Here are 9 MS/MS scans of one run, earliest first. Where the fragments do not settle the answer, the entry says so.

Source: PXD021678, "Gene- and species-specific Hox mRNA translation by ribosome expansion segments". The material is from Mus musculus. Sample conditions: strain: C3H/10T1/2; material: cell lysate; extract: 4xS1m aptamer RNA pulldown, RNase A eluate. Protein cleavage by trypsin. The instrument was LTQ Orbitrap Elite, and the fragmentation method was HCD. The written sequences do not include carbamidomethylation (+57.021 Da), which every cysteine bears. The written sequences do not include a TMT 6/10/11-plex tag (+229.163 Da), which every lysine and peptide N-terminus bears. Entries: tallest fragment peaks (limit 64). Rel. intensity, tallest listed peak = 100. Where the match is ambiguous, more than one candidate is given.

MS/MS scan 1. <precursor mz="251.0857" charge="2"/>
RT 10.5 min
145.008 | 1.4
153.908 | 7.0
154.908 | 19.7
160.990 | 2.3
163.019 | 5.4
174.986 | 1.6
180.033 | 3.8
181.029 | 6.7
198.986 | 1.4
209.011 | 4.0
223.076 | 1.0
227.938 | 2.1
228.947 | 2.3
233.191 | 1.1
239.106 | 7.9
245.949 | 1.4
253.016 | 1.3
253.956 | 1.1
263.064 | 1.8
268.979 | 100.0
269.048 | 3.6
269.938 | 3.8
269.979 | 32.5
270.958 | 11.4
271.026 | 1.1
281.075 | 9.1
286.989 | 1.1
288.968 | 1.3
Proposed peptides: no reliable match
Precursor neutral mass: 500.157 Da

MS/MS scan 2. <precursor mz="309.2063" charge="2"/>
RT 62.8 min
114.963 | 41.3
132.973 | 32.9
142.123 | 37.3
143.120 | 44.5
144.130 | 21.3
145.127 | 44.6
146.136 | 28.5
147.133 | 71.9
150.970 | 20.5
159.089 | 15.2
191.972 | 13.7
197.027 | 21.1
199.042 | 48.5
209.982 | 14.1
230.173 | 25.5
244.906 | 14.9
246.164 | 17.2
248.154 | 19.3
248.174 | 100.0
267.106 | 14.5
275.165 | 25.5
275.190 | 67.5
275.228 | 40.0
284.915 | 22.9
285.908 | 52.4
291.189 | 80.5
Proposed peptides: unidentified
Precursor neutral mass: 616.398 Da

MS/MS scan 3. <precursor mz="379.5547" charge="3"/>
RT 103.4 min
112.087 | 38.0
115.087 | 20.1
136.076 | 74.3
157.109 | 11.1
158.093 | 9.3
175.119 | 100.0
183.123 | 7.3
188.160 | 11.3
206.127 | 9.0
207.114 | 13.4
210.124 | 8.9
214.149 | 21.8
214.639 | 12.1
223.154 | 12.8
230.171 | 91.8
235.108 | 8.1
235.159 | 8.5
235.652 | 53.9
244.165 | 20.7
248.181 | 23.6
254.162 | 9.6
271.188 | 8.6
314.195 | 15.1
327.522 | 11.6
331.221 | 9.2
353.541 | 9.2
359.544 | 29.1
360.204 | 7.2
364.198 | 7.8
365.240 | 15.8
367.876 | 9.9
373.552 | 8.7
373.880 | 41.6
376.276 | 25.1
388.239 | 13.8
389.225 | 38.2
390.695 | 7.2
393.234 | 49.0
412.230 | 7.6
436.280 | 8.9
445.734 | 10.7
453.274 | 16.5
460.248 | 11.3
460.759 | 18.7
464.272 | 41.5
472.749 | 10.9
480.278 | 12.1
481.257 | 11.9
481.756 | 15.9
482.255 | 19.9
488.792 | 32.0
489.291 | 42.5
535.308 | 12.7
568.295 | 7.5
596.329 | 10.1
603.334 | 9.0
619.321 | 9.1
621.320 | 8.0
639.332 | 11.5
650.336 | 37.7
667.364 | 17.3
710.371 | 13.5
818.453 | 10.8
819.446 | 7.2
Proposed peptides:
- YAADRRR | 0.85
Monoisotopic mass: 1135.6413 Da; Precursor neutral mass: 1135.642 Da
Marked peaks:
112.087 | 38.0 "immonium R-NH3"
115.087 | 20.1 "unassigned"
136.076 | 74.3 "immonium Y"
157.109 | 11.1 "y(1)-H2O+"
158.093 | 9.3 "y(1)-NH3+"
175.119 | 100.0 "y(1)+"
183.123 | 7.3 "unassigned"
188.160 | 11.3 "unassigned"
206.127 | 9.0 "unassigned"
207.114 | 13.4 "unassigned"
210.124 | 8.9 "unassigned"
214.149 | 21.8 "unassigned"
214.639 | 12.1 "unassigned"
223.154 | 12.8 "unassigned"
230.171 | 91.8 "whole tag"
235.108 | 8.1 "unassigned"
235.159 | 8.5 "unassigned"
235.652 | 53.9 "y(3)-NH3++"
244.165 | 20.7 "y(3)++"
248.181 | 23.6 "unassigned"
254.162 | 9.6 "unassigned"
271.188 | 8.6 "unassigned"
314.195 | 15.1 "y(2)-NH3+"
327.522 | 11.6 "unassigned"
331.221 | 9.2 "y(2)+"
353.541 | 9.2 "unassigned"
359.544 | 29.1 "unassigned"
360.204 | 7.2 "unassigned"
364.198 | 7.8 "y(6)-NH3++"
365.240 | 15.8 "a(1)+"
367.876 | 9.9 "unassigned"
373.552 | 8.7 "parent-H2O+++"
373.880 | 41.6 "parent-NH3+++"
376.276 | 25.1 "unassigned"
388.239 | 13.8 "unassigned"
389.225 | 38.2 "unassigned"
390.695 | 7.2 "unassigned"
393.234 | 49.0 "b(1)+"
412.230 | 7.6 "unassigned"
436.280 | 8.9 "a(2)+"
445.734 | 10.7 "unassigned"
453.274 | 16.5 "unassigned"
460.248 | 11.3 "unassigned"
460.759 | 18.7 "unassigned"
464.272 | 41.5 "b(2)+"
472.749 | 10.9 "unassigned"
480.278 | 12.1 "unassigned"
481.257 | 11.9 "unassigned"
481.756 | 15.9 "unassigned"
482.255 | 19.9 "unassigned"
488.792 | 32.0 "unassigned"
489.291 | 42.5 "unassigned"
535.308 | 12.7 "b(3)+"
568.295 | 7.5 "unassigned"
596.329 | 10.1 "unassigned"
603.334 | 9.0 "unassigned"
619.321 | 9.1 "unassigned"
621.320 | 8.0 "unassigned"
639.332 | 11.5 "unassigned"
650.336 | 37.7 "b(4)+"
667.364 | 17.3 "unassigned"
710.371 | 13.5 "unassigned"
818.453 | 10.8 "unassigned"
819.446 | 7.2 "unassigned"

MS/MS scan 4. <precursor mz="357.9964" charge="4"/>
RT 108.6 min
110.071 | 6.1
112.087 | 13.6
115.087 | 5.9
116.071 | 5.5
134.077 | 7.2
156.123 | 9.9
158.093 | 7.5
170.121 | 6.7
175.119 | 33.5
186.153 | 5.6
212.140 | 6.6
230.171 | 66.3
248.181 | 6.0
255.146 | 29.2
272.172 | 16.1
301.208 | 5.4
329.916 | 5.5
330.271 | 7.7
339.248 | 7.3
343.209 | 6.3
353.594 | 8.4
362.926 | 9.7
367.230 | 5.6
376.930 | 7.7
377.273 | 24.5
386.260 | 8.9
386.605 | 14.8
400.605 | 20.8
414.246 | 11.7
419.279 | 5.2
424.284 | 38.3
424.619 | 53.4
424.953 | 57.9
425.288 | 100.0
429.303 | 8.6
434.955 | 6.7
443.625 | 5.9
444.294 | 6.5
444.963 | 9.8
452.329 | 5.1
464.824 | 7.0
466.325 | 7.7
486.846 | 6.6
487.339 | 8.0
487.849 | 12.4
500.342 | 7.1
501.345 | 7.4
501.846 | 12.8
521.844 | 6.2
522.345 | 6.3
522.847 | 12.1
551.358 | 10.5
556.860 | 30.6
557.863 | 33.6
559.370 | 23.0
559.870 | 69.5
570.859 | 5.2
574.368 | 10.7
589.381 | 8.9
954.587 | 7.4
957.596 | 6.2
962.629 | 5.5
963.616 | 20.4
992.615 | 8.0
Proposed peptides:
- AKKAAPR | 0.95
Monoisotopic mass: 1427.9545 Da; Organism: Mus musculus; Precursor neutral mass: 1427.956 Da
Marked peaks:
110.071 | 6.1 "unassigned"
112.087 | 13.6 "immonium R-NH3"
115.087 | 5.9 "unassigned"
116.071 | 5.5 "unassigned"
134.077 | 7.2 "unassigned"
156.123 | 9.9 "unassigned"
158.093 | 7.5 "y(1)-NH3+"
170.121 | 6.7 "unassigned"
175.119 | 33.5 "y(1)+"
186.153 | 5.6 "unassigned"
212.140 | 6.6 "unassigned"
230.171 | 66.3 "whole tag"
248.181 | 6.0 "unassigned"
255.146 | 29.2 "y(2)-NH3+"
272.172 | 16.1 "y(2)+"
301.208 | 5.4 "b(1)+"
329.916 | 5.5 "unassigned"
330.271 | 7.7 "unassigned"
339.248 | 7.3 "b(3)+++"
343.209 | 6.3 "y(3)+"
353.594 | 8.4 "unassigned"
362.926 | 9.7 "b(4)+++"
367.230 | 5.6 "unassigned"
376.930 | 7.7 "y(6)+++"
377.273 | 24.5 "unassigned"
386.260 | 8.9 "y(5)++"
386.605 | 14.8 "b(5)+++"
400.605 | 20.8 "unassigned"
414.246 | 11.7 "y(4)+"
419.279 | 5.2 "unassigned"
424.284 | 38.3 "unassigned"
424.619 | 53.4 "unassigned"
424.953 | 57.9 "unassigned"
425.288 | 100.0 "unassigned"
429.303 | 8.6 "unassigned"
434.955 | 6.7 "unassigned"
443.625 | 5.9 "unassigned"
444.294 | 6.5 "unassigned"
444.963 | 9.8 "unassigned"
452.329 | 5.1 "unassigned"
464.824 | 7.0 "unassigned"
466.325 | 7.7 "unassigned"
486.846 | 6.6 "unassigned"
487.339 | 8.0 "unassigned"
487.849 | 12.4 "unassigned"
500.342 | 7.1 "unassigned"
501.345 | 7.4 "unassigned"
501.846 | 12.8 "unassigned"
521.844 | 6.2 "unassigned"
522.345 | 6.3 "unassigned"
522.847 | 12.1 "unassigned"
551.358 | 10.5 "unassigned"
556.860 | 30.6 "unassigned"
557.863 | 33.6 "unassigned"
559.370 | 23.0 "unassigned"
559.870 | 69.5 "unassigned"
570.859 | 5.2 "unassigned"
574.368 | 10.7 "unassigned"
589.381 | 8.9 "unassigned"
954.587 | 7.4 "unassigned"
957.596 | 6.2 "unassigned"
962.629 | 5.5 "unassigned"
963.616 | 20.4 "unassigned"
992.615 | 8.0 "unassigned"

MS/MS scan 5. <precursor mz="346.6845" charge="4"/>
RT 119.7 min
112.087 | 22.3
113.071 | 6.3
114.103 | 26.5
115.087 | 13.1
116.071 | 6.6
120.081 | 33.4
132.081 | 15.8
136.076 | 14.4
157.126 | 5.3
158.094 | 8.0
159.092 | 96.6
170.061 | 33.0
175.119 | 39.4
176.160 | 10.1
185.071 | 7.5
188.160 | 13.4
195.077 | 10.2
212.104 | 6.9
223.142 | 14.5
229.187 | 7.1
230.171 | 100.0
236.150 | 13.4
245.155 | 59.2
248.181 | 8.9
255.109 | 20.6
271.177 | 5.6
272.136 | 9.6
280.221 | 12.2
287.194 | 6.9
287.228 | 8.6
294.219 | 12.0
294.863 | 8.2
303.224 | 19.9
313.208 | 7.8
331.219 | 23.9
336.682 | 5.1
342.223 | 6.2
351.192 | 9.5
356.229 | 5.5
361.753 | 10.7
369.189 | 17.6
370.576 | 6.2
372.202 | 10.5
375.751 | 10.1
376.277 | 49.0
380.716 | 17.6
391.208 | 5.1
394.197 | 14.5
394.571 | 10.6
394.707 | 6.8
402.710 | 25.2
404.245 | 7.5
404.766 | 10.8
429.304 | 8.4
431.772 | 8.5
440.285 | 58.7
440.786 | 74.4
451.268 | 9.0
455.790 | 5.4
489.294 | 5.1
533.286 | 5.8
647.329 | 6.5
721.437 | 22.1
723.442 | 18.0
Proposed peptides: unassigned
Precursor neutral mass: 1382.709 Da

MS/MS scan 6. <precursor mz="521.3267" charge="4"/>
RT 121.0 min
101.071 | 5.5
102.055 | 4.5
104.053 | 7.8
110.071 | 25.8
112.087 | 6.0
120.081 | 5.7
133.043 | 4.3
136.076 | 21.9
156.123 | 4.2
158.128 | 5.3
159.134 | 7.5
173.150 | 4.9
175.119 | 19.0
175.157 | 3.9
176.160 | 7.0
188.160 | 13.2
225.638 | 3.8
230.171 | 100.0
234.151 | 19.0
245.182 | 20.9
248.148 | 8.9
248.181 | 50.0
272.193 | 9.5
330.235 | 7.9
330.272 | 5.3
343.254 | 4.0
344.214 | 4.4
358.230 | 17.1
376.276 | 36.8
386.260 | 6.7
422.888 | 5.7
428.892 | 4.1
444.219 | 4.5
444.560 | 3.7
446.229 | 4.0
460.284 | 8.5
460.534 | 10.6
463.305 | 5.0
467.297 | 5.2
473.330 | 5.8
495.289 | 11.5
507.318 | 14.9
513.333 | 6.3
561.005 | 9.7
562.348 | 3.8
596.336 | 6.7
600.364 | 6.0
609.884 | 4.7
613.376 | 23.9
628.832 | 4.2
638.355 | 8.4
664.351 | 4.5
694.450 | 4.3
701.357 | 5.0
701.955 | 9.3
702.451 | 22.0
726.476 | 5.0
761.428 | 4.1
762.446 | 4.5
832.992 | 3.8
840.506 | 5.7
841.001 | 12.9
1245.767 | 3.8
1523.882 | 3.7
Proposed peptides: none found
Precursor neutral mass: 2081.278 Da

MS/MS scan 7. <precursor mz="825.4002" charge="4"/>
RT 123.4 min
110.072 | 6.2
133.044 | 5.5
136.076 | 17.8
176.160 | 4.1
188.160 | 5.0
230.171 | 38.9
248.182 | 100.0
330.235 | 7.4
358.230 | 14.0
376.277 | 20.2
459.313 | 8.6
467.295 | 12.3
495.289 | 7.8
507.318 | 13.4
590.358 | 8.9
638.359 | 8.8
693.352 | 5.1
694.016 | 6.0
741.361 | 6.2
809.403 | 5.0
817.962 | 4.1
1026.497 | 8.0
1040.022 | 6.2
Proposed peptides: not identified
Precursor neutral mass: 3297.572 Da

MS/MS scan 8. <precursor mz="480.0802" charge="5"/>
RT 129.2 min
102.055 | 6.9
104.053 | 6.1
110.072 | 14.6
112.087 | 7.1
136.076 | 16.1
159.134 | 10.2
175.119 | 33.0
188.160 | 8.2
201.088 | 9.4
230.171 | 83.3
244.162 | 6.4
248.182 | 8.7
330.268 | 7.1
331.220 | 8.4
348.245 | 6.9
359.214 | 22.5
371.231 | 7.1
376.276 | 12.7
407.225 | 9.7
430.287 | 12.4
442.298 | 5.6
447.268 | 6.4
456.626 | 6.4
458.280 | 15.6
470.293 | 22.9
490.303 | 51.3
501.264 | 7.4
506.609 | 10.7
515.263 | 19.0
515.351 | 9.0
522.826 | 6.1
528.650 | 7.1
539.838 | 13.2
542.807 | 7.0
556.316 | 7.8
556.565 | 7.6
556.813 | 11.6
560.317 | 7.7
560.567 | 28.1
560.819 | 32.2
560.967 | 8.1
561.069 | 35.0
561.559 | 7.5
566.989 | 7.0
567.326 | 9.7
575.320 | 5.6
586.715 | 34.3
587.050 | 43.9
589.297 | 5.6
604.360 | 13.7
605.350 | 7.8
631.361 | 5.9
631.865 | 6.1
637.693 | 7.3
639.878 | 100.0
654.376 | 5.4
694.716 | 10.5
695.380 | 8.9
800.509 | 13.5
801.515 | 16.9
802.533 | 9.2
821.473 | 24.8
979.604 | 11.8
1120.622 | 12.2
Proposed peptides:
- TRPNDSEMKYALKR | 0.80
Precursor neutral mass: 2395.365 Da
Marked peaks:
102.055 | 6.9 "immonium E"
104.053 | 6.1 "immonium M"
110.072 | 14.6 "unassigned"
112.087 | 7.1 "immonium R-NH3"
136.076 | 16.1 "immonium Y"
159.134 | 10.2 "unassigned"
175.119 | 33.0 "y(1)+"
188.160 | 8.2 "unassigned"
201.088 | 9.4 "unassigned"
230.171 | 83.3 "whole tag"
244.162 | 6.4 "b(2)++"
248.182 | 8.7 "unassigned"
330.268 | 7.1 "unassigned"
331.220 | 8.4 "b(1)+"
348.245 | 6.9 "unassigned"
359.214 | 22.5 "unassigned"
371.231 | 7.1 "unassigned"
376.276 | 12.7 "unassigned"
407.225 | 9.7 "b(5)++"
430.287 | 12.4 "unassigned"
442.298 | 5.6 "unassigned"
447.268 | 6.4 "unassigned"
456.626 | 6.4 "y(7)+++"
458.280 | 15.6 "unassigned"
470.293 | 22.9 "b(2)-NH3+"
490.303 | 51.3 "unassigned"
501.264 | 7.4 "unassigned"
506.609 | 10.7 "b(9)+++"
515.263 | 19.0 "b(7)++"
515.351 | 9.0 "y(2)-NH3+"
522.826 | 6.1 "unassigned"
528.650 | 7.1 "y(9)+++"
539.838 | 13.2 "unassigned"
542.807 | 7.0 "unassigned"
556.316 | 7.8 "unassigned"
556.565 | 7.6 "unassigned"
556.813 | 11.6 "unassigned"
560.317 | 7.7 "unassigned"
560.567 | 28.1 "unassigned"
560.819 | 32.2 "unassigned"
560.967 | 8.1 "b(10)+++"
561.069 | 35.0 "unassigned"
561.559 | 7.5 "unassigned"
566.989 | 7.0 "y(10)+++"
567.326 | 9.7 "y(10)+++ M+1"
575.320 | 5.6 "unassigned"
586.715 | 34.3 "unassigned"
587.050 | 43.9 "unassigned"
589.297 | 5.6 "unassigned"
604.360 | 13.7 "unassigned"
605.350 | 7.8 "unassigned"
631.361 | 5.9 "unassigned"
631.865 | 6.1 "unassigned"
637.693 | 7.3 "unassigned"
639.878 | 100.0 "unassigned"
654.376 | 5.4 "unassigned"
694.716 | 10.5 "unassigned"
695.380 | 8.9 "unassigned"
800.509 | 13.5 "unassigned"
801.515 | 16.9 "unassigned"
802.533 | 9.2 "unassigned"
821.473 | 24.8 "unassigned"
979.604 | 11.8 "unassigned"
1120.622 | 12.2 "unassigned"

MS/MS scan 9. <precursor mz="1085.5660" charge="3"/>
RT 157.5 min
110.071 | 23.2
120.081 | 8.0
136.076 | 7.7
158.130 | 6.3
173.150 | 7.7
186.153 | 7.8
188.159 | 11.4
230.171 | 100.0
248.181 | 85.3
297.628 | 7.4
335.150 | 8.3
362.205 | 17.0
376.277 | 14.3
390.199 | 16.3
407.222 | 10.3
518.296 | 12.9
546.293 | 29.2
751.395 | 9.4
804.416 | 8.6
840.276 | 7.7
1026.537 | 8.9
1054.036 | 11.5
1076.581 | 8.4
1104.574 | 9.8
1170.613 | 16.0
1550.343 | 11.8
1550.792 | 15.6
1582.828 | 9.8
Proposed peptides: no peptide assigned
Precursor neutral mass: 3253.676 Da